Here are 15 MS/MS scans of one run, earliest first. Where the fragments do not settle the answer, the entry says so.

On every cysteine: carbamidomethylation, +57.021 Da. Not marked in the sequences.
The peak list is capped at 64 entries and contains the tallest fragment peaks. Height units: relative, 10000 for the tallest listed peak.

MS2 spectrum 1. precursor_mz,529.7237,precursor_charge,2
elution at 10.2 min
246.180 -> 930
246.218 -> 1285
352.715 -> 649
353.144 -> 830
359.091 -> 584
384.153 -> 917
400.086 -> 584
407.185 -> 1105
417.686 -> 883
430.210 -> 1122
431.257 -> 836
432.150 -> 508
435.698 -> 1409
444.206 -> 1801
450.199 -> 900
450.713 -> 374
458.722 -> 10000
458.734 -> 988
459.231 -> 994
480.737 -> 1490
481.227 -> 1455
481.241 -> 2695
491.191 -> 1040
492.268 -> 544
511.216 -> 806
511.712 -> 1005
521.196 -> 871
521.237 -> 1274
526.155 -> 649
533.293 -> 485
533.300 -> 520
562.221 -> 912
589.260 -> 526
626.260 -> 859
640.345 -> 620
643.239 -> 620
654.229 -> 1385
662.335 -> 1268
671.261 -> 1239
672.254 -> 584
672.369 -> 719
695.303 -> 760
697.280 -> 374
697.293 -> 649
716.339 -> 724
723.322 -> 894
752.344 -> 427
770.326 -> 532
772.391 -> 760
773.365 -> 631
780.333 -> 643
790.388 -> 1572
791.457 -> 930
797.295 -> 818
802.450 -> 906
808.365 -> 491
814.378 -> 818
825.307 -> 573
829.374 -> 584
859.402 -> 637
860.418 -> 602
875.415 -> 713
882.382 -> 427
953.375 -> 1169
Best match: TS(ph)QETADVK - 75%; else T(ph)SQETADVK - 15%
Too few site-determining ions to place the modification firmly.
Organism: Homo sapiens
Fragment ions (first sequence): 246.180: y2, 533.293: y5, 662.335: y6, 790.388: y7, 526.155: b4, 772.391: y7-H2O, 773.365: y7-NH3, 859.402: y8-H3PO4, 430.210: y8-H3PO4++, 480.737: precursor-H3PO4++

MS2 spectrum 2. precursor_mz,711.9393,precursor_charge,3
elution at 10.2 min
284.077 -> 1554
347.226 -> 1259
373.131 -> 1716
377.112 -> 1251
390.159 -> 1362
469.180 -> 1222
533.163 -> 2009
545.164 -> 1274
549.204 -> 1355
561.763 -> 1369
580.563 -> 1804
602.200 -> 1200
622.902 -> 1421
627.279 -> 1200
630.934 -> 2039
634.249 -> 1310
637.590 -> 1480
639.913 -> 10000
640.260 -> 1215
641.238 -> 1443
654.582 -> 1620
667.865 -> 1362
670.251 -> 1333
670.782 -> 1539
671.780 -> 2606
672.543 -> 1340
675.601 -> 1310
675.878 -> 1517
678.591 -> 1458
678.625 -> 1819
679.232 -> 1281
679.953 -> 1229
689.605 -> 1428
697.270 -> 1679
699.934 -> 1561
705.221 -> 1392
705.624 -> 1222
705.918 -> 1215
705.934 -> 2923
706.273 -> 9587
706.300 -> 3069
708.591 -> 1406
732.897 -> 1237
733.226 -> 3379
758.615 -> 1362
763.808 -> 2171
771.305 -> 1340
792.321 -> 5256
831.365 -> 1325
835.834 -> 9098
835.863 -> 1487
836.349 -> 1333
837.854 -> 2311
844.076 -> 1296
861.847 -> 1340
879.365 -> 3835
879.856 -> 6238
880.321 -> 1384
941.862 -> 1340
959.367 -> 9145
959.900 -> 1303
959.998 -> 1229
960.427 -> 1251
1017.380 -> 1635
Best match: TDCSSGDASRPSSDNADS(ph)PK - 45%; else TDCSSGDASRPSS(ph)DNADSPK - 25%; else TDCSSGDASRPS(ph)SDNADSPK - 10%; else anything else - 20%
Too few site-determining ions to place the modification firmly.
Organism: Homo sapiens
Fragment ions (first sequence): 670.782: y12++, 706.300: y13++, 763.808: y14++, 792.321: y15++, 835.834: y16++, 959.367: y18++, 639.913: y18+++, 377.112: b3, 533.163: b5-H2O, 705.221: b7-H2O, 705.934: precursor-H2O+++

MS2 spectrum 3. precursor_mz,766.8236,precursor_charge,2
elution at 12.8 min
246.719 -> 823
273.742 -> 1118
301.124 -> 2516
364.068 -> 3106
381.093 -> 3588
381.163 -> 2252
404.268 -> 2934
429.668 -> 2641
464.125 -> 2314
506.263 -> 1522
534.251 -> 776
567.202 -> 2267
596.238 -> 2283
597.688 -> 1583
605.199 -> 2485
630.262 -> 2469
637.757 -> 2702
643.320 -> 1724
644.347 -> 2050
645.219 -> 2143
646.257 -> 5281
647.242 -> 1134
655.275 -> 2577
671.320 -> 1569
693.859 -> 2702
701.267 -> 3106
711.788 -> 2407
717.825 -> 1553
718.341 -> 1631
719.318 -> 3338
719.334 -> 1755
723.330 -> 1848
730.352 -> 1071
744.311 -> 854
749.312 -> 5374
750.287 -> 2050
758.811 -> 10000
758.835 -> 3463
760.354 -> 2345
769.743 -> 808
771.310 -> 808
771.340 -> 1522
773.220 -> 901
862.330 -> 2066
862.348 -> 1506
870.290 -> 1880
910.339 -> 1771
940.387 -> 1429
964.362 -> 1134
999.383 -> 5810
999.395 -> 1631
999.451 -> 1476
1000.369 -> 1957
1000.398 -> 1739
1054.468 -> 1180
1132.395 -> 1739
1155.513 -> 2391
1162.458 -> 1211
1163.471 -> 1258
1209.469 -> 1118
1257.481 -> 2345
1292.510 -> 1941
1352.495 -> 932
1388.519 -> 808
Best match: LQEYHSQY(ph)QEK - 90%
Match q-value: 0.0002
Organism: Homo sapiens
Fragment ions: 647.242: y4, 862.330: y6, 999.395: y7, 1162.458: y8, 646.257: y9++, 534.251: b4, 671.320: b5, 1257.481: b9, 701.267: y10-H2O++, 506.263: a4, 643.320: a5, 717.825: precursor-H3PO4++, 1000.398: y7 13C, 1163.471: y8 13C

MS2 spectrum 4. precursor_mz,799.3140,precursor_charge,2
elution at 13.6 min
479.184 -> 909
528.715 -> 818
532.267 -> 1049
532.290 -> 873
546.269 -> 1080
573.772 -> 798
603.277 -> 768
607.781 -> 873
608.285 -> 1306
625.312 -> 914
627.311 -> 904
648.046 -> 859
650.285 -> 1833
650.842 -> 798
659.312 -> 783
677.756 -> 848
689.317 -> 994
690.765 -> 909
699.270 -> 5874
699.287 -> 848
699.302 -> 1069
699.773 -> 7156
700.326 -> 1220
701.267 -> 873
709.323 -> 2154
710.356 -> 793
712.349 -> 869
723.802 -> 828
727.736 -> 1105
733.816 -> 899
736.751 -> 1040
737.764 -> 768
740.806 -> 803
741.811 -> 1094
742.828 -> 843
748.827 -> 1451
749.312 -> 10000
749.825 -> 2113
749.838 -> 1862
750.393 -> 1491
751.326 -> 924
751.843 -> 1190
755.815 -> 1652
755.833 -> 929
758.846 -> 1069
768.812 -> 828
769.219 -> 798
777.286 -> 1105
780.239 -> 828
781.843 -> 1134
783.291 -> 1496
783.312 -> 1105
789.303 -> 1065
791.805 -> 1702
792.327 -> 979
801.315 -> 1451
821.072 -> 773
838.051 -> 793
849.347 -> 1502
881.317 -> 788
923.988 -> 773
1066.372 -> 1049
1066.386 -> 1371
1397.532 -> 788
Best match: AEPYAADEGS(ph)GEGHK - 60%; else anything else - 40%
Fragment ions: 1066.386: y10, 1397.532: y13, 699.270: y13++, 603.277: b6, 650.285: y13-H3PO4++, 690.765: y13-NH3++, 699.773: y13++ 13C

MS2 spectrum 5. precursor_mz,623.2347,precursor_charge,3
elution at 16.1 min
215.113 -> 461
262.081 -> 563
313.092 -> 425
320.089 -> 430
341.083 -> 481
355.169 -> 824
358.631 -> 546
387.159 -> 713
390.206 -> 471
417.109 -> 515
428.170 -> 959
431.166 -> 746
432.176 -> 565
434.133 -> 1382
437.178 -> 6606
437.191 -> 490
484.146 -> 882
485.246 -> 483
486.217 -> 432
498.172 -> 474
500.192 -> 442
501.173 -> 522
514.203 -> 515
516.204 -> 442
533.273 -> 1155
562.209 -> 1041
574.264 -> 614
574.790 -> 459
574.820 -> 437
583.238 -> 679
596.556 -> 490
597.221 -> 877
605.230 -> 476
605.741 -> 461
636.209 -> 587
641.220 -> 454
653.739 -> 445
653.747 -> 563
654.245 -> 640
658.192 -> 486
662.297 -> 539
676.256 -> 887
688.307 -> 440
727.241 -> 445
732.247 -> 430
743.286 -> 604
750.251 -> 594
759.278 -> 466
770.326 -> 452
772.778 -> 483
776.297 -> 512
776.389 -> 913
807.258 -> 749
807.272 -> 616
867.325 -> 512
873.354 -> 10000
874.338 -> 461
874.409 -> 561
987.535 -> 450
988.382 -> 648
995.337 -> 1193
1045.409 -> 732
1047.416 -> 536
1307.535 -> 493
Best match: MGGGGAMNM(ox)GDPY(ph)GSGGQK - 90%
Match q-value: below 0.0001
Organism: Homo sapiens
Fragment ions: 533.273: y6, 776.297: y7, 873.354: y8, 437.178: y8++, 988.382: y9, 1045.409: y10, 653.739: y12++, 431.166: b6, 562.209: b7, 676.256: b8, 995.337: b11, 759.278: y7-NH3, 428.170: y8-H2O++, 514.203: y10-H2O++, 320.089: internal M(ox)GD, 434.133: internal NM(ox)GD, 654.245: y12++ 13C

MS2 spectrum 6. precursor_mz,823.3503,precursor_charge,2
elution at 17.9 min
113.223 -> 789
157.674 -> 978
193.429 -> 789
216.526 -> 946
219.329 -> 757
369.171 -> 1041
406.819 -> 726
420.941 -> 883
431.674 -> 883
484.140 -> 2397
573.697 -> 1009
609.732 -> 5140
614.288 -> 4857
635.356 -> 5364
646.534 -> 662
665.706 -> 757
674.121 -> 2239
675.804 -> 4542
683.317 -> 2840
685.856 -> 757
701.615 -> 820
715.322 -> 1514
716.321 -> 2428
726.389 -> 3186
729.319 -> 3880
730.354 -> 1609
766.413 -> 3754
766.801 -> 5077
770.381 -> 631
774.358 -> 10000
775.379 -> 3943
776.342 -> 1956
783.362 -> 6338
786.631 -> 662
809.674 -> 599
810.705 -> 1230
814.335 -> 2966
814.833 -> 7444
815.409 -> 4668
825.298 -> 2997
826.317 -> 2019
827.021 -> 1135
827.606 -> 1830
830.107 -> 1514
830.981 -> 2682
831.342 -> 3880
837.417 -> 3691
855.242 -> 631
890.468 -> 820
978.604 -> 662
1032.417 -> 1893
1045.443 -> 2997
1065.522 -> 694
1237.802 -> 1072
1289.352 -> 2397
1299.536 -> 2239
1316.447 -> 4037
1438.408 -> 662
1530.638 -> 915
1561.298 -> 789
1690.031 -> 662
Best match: LNRDDDS(ph)DLYSPR - 45%; else LNRDDDSDLY(ph)SPR - 45%
Too few site-determining ions to place the modification firmly.
Fragment ions (first sequence): 635.356: y5, 1032.417: y8, 766.801: y12++, 614.288: b5, 729.319: b6, 774.358: precursor-H3PO4++, 814.335: precursor-H2O++, 814.833: precursor-NH3++

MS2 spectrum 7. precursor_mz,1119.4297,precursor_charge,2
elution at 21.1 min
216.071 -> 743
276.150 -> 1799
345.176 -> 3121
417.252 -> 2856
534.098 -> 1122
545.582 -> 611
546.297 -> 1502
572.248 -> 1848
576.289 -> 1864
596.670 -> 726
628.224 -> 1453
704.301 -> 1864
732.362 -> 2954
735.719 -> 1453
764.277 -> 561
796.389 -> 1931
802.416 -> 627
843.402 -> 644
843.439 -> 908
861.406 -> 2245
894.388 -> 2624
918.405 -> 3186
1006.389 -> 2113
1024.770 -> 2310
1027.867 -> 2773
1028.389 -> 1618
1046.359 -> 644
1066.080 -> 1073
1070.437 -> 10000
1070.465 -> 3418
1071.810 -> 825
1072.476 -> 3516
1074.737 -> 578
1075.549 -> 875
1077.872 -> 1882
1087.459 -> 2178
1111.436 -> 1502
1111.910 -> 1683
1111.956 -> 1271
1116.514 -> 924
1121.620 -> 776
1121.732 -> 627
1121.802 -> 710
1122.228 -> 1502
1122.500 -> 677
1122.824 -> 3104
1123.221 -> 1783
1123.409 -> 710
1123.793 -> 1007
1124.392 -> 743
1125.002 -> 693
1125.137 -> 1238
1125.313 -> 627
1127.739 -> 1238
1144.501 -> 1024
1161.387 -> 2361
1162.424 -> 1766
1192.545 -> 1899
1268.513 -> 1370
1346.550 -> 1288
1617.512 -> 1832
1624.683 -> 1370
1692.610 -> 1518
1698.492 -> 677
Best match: IACEEEFS(ph)DSEEEGEGGRK - 65%; else IACEEEFSDS(ph)EEEGEGGRK - 25%
Too few site-determining ions to place the modification firmly.
Organism: Homo sapiens
Fragment ions (first sequence): 417.252: y4, 546.297: y5, 732.362: y7, 861.406: y8, 1046.359: b8, 1161.387: b9, 843.402: y8-H2O, 1617.512: b13-H2O, 1070.437: precursor-H3PO4++

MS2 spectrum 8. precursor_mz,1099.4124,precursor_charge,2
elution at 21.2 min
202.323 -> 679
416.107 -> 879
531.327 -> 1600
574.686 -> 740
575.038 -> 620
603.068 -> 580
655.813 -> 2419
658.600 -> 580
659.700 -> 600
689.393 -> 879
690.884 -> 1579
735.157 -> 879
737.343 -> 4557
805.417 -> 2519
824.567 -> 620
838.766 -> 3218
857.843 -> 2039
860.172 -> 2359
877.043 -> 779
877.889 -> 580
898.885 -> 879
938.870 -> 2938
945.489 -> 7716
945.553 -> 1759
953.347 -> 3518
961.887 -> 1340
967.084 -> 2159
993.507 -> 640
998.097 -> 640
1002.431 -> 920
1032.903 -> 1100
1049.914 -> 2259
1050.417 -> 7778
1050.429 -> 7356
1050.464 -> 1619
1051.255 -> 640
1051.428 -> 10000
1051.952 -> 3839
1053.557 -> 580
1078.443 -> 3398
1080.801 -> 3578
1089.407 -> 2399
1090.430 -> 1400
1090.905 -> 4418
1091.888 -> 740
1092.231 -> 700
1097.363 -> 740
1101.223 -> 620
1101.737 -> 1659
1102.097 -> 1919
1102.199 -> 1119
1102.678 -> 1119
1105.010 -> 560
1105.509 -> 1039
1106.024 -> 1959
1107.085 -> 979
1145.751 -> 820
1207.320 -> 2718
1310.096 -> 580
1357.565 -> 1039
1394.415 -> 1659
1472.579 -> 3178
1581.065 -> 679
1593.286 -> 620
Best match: DS(ph)NELSDS(ph)AGEEDSADLKR - 40%; else DSNELS(ph)DS(ph)AGEEDSADLKR - 35%; else DSNELS(ph)DSAGEEDS(ph)ADLKR - 5%; else anything else - 20%
Too few site-determining ions to place the modification firmly.
Fragment ions (first sequence): 531.327: y4, 689.393: y6, 1357.565: y12, 1472.579: y13, 1394.415: b12, 1032.903: y18-H2O++, 1050.429: precursor-H3PO4++, 1090.905: precursor-NH3++

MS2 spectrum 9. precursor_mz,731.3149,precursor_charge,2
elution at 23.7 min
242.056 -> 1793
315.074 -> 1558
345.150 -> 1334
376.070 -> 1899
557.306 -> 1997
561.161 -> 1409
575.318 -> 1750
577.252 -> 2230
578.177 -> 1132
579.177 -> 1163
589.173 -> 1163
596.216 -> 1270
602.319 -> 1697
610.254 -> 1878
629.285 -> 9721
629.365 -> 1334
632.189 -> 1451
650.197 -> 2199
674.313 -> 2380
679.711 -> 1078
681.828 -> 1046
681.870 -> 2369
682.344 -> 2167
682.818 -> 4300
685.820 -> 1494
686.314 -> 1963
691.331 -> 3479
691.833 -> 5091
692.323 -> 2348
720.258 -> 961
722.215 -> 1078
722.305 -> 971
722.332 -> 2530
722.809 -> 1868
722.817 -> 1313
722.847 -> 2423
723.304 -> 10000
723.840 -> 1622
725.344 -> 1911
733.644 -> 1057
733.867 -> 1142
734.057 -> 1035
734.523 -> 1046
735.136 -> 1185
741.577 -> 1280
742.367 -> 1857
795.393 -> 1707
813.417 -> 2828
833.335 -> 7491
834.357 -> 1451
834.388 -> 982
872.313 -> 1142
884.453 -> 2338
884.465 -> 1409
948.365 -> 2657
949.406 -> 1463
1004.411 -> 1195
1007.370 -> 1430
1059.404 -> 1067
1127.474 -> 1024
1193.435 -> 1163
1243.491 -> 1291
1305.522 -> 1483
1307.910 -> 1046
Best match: RLDEDLAAY(ph)CR - 99%
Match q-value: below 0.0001
Organism: Homo sapiens
Fragment ions: 578.177: y3, 720.258: y5, 833.335: y6, 948.365: y7, 1305.522: y10, 629.285: b5, 742.367: b6, 813.417: b7, 884.453: b8, 1127.474: b9, 561.161: y3-NH3, 632.189: y4-NH3, 1059.404: y8-H2O, 725.344: b6-NH3, 795.393: b7-H2O, 722.305: precursor-H2O++, 722.809: precursor-NH3++

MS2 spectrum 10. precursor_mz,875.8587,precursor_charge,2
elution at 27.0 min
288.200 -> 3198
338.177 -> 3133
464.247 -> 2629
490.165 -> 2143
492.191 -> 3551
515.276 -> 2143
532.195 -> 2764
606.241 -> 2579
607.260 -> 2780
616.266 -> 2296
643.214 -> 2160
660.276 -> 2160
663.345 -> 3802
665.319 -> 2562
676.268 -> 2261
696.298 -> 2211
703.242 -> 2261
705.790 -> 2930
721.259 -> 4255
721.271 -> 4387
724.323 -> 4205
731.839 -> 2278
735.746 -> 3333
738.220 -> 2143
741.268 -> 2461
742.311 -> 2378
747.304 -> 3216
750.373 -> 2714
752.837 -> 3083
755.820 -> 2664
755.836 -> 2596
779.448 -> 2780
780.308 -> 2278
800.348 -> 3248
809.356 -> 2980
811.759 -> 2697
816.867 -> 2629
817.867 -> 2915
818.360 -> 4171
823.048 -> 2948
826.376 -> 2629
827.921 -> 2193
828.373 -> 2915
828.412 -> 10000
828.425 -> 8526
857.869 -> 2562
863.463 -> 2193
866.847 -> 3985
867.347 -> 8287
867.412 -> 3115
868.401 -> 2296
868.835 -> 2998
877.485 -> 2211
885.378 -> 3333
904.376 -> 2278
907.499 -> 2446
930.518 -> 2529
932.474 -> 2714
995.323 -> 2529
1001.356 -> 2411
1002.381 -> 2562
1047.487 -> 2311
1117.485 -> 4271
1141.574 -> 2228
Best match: EQMMNSS(ph)ISSGSGSLR - 95%; else EQMMNS(ph)SISSGSGSLR - 5%
Too few site-determining ions to place the modification firmly.
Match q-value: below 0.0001
Organism: Homo sapiens
Fragment ions (first sequence): 288.200: y2, 663.345: y7, 750.373: y8, 863.463: y9, 1117.485: y11, 616.266: y12++, 747.304: y14++, 721.259: b6, 1001.356: b8, 932.474: y10-H3PO4, 607.260: y12-H2O++, 703.242: b6-H2O, 866.847: precursor-H2O++, 867.347: precursor-NH3++

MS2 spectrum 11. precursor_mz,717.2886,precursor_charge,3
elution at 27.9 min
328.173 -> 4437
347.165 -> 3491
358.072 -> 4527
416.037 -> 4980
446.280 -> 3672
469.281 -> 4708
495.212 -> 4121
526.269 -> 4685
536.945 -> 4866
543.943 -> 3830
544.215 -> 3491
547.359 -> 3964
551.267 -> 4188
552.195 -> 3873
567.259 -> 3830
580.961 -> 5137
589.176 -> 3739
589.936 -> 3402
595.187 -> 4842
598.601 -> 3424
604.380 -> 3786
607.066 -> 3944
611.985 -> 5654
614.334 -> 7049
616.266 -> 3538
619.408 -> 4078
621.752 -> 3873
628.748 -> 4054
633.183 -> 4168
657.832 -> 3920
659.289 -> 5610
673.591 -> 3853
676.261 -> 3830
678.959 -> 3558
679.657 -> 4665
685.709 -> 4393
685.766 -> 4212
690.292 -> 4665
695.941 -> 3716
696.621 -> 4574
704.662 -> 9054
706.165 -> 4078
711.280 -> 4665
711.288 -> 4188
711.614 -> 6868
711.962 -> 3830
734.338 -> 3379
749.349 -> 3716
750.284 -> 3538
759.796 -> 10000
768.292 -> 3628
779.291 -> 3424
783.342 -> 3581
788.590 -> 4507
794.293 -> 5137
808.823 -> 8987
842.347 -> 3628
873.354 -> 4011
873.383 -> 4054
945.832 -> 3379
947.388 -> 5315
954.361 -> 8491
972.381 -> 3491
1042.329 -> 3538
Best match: QEFEVM(ox)EDHAGTY(ph)GLGDR - 90%
Organism: Homo sapiens
Fragment ions: 347.165: y3, 495.212: y9++, 685.766: y12++, 808.823: y14++, 873.354: y15++, 972.381: y9-NH3, 750.284: y13-H2O++, 616.266: b5-NH3, 711.288: precursor-H2O+++, 711.614: precursor-NH3+++

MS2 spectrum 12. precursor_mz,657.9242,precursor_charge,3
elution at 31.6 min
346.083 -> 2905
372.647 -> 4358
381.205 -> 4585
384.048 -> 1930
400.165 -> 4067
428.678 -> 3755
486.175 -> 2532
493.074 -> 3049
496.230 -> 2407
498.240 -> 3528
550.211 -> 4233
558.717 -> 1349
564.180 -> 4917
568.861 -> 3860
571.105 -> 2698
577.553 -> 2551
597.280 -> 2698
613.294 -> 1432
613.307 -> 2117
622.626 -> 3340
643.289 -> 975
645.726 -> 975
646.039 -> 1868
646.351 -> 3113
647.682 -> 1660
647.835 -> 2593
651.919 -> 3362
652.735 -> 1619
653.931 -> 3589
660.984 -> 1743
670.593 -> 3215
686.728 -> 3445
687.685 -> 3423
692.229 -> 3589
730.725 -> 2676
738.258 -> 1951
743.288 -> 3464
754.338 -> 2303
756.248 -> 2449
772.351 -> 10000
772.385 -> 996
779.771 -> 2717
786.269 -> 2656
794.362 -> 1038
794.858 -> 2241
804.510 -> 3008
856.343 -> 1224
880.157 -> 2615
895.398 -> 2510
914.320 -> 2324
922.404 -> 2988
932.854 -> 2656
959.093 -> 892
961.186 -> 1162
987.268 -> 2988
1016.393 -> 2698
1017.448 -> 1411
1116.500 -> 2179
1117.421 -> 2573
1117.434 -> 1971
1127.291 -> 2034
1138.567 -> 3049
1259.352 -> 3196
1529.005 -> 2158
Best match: VRENNY(ph)TY(ph)EFDFSK - 55%; else anything else - 45%
Fragment ions: 772.351: y6, 558.717: y8++, 613.307: b5, 856.343: b6, 428.678: b6++, 754.338: y6-H2O, 550.211: y8-NH3++, 651.919: precursor-H2O+++

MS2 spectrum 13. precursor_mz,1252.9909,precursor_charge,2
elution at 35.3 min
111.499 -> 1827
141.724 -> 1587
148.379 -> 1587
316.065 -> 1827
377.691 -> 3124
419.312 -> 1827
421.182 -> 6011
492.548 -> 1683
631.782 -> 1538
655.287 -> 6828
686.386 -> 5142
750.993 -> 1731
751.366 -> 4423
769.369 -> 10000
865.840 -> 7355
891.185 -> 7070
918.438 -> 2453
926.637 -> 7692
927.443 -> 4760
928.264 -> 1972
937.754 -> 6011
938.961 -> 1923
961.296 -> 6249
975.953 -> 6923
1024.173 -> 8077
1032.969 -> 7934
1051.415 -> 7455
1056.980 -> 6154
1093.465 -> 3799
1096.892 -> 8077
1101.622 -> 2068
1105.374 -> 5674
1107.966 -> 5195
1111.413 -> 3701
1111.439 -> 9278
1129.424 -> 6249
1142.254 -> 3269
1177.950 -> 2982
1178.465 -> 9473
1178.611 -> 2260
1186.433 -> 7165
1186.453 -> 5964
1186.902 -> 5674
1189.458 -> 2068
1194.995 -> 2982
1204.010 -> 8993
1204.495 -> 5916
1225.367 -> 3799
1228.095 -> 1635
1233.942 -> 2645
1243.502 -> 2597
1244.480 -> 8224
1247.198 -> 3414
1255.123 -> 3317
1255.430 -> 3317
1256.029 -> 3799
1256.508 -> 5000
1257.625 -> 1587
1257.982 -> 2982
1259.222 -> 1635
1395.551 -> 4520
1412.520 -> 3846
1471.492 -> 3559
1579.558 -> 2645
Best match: TVIEYY(ph)SASNGEPDEDAYDMR - 15%; else TVIEY(ph)YSASNGEPDEDAYDMR - 15%; else TVIEYYSAS(ph)NGEPDEDAYDMR - 15%; else T(ph)VIEYYSASNGEPDEDAYDMR - 10%; else anything else - 45%
Too few site-determining ions to place the modification firmly.
Fragment ions (first sequence): 421.182: y3, 655.287: y5, 1111.439: y9, 1204.010: precursor-H3PO4++, 1244.480: precursor-NH3++

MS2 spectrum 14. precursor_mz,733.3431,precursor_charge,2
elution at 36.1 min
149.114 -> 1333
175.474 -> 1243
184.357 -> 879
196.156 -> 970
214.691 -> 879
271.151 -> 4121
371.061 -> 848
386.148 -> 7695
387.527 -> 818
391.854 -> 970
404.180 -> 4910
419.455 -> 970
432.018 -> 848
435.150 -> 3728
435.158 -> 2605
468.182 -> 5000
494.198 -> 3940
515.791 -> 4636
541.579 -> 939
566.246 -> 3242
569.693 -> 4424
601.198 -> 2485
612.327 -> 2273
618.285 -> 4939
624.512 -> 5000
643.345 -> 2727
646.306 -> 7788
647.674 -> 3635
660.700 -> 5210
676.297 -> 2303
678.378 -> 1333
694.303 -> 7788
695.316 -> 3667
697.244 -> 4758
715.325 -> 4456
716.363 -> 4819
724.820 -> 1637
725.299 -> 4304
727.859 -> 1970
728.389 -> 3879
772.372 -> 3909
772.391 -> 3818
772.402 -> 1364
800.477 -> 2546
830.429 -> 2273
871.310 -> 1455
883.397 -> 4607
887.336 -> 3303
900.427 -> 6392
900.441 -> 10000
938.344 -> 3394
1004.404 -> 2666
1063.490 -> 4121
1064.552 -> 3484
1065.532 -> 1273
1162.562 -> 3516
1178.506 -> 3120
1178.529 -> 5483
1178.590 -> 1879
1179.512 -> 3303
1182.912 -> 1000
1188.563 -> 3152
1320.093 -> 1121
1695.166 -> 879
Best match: SSIDYQY(ph)QLLR - 99%
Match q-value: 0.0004
Organism: Homo sapiens
Fragment ions: 772.372: y5, 900.427: y6, 1063.490: y7, 1178.529: y8, 646.306: y9++, 566.246: b5, 694.303: b6, 883.397: y6-NH3, 676.297: b6-H2O, 724.820: precursor-NH3++

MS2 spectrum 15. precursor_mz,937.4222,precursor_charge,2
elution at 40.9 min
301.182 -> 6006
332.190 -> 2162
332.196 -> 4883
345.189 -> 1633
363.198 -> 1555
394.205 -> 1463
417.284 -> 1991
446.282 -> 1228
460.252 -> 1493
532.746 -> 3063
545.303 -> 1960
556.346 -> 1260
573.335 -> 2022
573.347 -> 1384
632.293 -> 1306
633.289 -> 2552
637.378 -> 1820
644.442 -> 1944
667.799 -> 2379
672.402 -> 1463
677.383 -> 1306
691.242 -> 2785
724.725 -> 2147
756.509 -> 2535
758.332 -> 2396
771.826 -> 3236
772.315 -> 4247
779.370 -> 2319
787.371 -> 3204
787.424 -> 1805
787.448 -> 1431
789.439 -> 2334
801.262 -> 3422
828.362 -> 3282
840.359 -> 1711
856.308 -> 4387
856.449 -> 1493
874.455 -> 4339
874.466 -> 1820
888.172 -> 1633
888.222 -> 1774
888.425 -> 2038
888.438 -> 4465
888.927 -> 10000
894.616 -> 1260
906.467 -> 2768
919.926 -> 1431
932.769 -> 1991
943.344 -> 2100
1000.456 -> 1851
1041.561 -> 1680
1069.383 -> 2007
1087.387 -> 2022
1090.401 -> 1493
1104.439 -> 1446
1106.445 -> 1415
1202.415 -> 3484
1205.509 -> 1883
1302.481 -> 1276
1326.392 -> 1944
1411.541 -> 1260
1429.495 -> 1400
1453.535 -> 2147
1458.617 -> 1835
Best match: FALLQVDSGSGS(ph)DSEPGK - 50%; else FALLQVDSGSGSDS(ph)EPGK - 40%; else anything else - 10%
Too few site-determining ions to place the modification firmly.
Organism: Homo sapiens
Fragment ions (first sequence): 301.182: y3, 632.293: y6, 856.308: y8, 943.344: y9, 1087.387: y11, 1202.415: y12, 771.826: y15++, 828.362: y16++, 332.196: b3, 573.335: b5, 672.402: b6, 787.424: b7, 874.466: b8, 758.332: y8-H3PO4, 1069.383: y11-H2O, 1104.439: y12-H3PO4, 1411.541: y14-H2O, 779.370: y16-H3PO4++, 856.449: b8-H2O, 888.425: precursor-H3PO4++

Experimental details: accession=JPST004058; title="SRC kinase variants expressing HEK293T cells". Species of origin: Homo sapiens. Sample conditions: strain: HEK293T; material: cell lysate; extract: TiO2 phosphopeptide enrichment. Protein digestion was performed with trypsin.